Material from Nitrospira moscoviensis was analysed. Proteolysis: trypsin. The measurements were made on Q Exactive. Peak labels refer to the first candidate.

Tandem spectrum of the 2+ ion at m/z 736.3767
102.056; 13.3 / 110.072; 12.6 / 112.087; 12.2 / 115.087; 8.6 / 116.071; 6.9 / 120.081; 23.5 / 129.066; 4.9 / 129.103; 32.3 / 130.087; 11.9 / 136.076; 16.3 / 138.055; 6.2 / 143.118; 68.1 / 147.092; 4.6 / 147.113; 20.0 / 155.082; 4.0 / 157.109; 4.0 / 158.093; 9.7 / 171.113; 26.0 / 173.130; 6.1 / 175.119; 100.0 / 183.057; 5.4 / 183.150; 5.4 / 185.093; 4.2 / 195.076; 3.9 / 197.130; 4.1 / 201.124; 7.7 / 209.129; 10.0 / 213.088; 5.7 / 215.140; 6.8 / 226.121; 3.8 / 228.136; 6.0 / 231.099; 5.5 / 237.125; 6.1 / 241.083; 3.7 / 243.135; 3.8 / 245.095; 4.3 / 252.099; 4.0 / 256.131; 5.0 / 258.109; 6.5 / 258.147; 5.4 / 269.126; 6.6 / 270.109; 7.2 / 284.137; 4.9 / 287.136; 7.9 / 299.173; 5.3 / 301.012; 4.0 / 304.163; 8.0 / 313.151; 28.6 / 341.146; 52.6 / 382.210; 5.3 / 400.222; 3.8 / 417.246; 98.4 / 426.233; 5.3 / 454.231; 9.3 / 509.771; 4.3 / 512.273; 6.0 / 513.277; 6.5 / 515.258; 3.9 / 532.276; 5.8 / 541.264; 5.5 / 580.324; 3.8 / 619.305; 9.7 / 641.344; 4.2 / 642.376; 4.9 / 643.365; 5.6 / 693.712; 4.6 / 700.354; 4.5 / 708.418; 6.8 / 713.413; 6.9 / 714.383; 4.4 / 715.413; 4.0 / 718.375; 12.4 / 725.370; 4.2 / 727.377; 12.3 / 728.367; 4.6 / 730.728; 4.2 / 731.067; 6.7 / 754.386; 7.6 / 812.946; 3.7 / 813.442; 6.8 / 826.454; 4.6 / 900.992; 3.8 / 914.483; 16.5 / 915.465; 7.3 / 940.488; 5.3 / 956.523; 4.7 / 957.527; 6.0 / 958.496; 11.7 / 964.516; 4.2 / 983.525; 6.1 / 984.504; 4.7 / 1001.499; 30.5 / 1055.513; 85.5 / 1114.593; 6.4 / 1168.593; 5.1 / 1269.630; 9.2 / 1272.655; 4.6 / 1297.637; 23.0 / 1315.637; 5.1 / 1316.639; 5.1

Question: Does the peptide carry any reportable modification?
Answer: Yes; cyclisation to pyroglutamate on the N-terminus.

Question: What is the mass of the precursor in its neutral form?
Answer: The expression (m/z − 1.00728) × 2 evaluates to 1470.739 Da.

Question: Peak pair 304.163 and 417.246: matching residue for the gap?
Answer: The spacing of 113.083 matches leucine or isoleucine (L/I), whose residue mass is 113.084.

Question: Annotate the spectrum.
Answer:
mz,ion
175.12,y1
304.16,y2
417.25,y3
532.28,y4
619.31,y5
718.38,y6
509.77,y9++
213.09,b2
270.11,b3
341.15,b4
454.23,b5
541.26,b6
754.39,b8
940.49,b10
1055.51,b11
1168.59,b12
1297.64,b13
157.11,y1-H2O
158.09,y1-NH3
287.14,y2-NH3
400.22,y3-NH3
1001.50,y9-NH3
1114.59,y10-NH3
195.08,b2-H2O
252.10,b3-H2O
185.09,a2
313.15,a4
426.23,a5
727.38,precursor-H2O++
129.07,GA internal
173.13,LS-CO internal
201.12,LS internal
215.14,LE-CO internal
243.14,LE internal
258.15,LSG internal
102.06,immonium E
112.09,immonium R-NH3

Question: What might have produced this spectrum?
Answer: [Gln->pyro-Glu]-QTGALSGRVSDLER
Confidence: probable

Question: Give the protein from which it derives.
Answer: Putative Outer membrane protein, OmpA/MotB family (NITMOv2_0198, A0A0K2G6R5), residues 74 to 87.

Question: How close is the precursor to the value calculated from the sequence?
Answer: By calculation the m/z is 736.3786, which means an error of -2.6 ppm.

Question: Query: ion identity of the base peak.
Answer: The ion at m/z 175.119 is y1, corresponding to the last residue (R), charge 1+.